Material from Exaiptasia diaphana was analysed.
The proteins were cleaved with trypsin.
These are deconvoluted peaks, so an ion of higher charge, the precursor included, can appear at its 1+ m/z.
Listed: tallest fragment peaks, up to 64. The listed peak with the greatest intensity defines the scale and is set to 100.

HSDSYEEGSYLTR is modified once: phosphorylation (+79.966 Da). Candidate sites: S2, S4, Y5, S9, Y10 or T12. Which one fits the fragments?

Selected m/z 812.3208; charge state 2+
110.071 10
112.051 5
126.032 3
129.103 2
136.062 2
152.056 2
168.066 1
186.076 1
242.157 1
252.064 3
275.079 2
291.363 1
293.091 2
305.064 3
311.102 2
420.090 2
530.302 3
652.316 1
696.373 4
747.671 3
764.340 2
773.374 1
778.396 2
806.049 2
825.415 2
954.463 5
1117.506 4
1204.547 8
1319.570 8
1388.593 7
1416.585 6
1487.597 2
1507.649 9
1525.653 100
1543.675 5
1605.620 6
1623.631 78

The modified site is S2, giving HS(ph)DSYEEGSYLTR. There is a fit between b2 at 305.064, y10 at 1204.547 and y11 at 1319.570 and S2, and none between b2 at 305.064, y10 at 1204.547 and y11 at 1319.570 and S4. A modification at S2 accounts for y9 at 1117.506, y10 at 1204.547 and y11 at 1319.570, whereas one at Y5 does not. Supporting ion data: y8 at 954.463, y10 at 1204.547 and y11 at 1319.570. Fit: S2, not S9.

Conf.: secure
Peaks accounted for: {"110.07": "Imm-H", "305.06": "b2", "420.09": "b3", "696.37": "y6", "825.42": "y7", "954.46": "y8", "1117.51": "y9", "1204.55": "y10", "1319.57": "y11", "1388.59": "y12-H3PO4", "1623.63": "parent"}